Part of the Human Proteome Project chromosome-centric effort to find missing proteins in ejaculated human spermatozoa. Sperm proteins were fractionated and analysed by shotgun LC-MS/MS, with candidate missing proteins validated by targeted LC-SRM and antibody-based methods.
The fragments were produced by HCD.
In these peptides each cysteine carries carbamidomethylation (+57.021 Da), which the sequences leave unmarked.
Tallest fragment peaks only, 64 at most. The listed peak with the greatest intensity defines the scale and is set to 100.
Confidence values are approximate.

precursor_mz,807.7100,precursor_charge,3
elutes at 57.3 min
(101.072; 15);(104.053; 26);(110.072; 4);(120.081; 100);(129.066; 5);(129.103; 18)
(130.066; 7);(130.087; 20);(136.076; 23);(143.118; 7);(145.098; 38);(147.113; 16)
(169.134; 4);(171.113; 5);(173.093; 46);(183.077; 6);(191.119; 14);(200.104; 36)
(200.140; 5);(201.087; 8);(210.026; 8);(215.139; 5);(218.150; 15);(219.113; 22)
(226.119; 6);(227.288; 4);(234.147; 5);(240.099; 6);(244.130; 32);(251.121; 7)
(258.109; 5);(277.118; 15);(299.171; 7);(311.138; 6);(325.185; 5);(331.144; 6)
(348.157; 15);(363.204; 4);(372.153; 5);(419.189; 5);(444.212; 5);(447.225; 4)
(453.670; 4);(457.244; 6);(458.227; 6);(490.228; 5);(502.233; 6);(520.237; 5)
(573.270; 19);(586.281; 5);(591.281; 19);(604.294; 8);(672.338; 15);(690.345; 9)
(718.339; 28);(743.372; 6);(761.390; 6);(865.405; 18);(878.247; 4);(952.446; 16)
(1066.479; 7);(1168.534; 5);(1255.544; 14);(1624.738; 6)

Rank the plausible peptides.
  TAAFEAVAQMFSTNSFNEQEAK | 99%

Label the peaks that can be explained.
147.113	y1
218.150	y2
604.294	y5
718.339	y6
865.405	y7
952.446	y8
1066.479	y9
173.093	b2
244.130	b3
520.237	b5
591.281	b6
690.345	b7
761.390	b8
129.103	y1-H2O
130.087	y1-NH3
200.140	y2-H2O
457.244	y4-H2O
458.227	y4-NH3
586.281	y5-H2O
226.119	b3-H2O
502.233	b5-H2O
573.270	b6-H2O
672.338	b7-H2O
743.372	b8-H2O
145.098	a2
143.118	int(AV-CO)
171.113	int(AV)
183.077	int(EA-H2O)
191.119	int(AF-CO)
200.104	int(AQ)
201.087	int(EA)
219.113	int(AF)
240.099	int(EQ-H2O)
258.109	int(EQ)
277.118	int(FE)
299.171	int(VAQ)
331.144	int(AQM)
348.157	int(AFE)
372.153	int(NEQ)
447.225	int(FEAV)
101.072	Q immonium
104.053	M immonium
120.081	F immonium

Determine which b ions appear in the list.
b2, b3, b5, b6, b7 and b8.